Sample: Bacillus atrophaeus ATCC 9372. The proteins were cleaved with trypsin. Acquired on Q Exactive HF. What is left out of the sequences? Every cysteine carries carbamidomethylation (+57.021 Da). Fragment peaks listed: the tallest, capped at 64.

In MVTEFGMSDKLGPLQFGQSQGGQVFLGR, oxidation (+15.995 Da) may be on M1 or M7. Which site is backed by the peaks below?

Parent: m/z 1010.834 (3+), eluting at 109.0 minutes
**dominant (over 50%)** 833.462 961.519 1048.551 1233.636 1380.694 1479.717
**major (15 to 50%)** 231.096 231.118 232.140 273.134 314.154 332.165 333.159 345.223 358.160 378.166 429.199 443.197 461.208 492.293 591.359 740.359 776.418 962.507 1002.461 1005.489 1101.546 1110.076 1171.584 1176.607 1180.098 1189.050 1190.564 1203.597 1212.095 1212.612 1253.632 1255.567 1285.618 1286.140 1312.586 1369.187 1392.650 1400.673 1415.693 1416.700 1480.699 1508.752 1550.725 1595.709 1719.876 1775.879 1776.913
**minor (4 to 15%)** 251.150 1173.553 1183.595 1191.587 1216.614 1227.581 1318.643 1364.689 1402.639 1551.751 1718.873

The ions b2+ at 231.118, b3+ at 332.165 and b4+ at 461.208 fit M7 and not M1. The modification lies on M7, hence MVTEFGM(+15.99)SDKLGPLQFGQSQGGQVFLGR.

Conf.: 99%
Fragment annotation:
  232.140 y2+
  345.223 y3+
  492.293 y4+
  591.359 y5+
  833.462 y8+
  961.519 y9+
  1048.551 y10+
  1176.607 y11+
  1233.636 y12+
  1380.694 y13+
  1508.752 y14+
  1718.873 y16+
  1110.076 y21++
  1183.595 y22++
  1212.095 y23++
  1400.673 y26++
  231.118 b2+
  332.165 b3+
  461.208 b4+
  1255.567 b11+
  1312.586 b12+
  1216.614 y12-NH3+
  1203.597 y23-NH3++
  314.154 b3-H2O+
  443.197 b4-H2O+
  231.096 int TE
  378.166 int TEF
  1719.876 y16+ isotope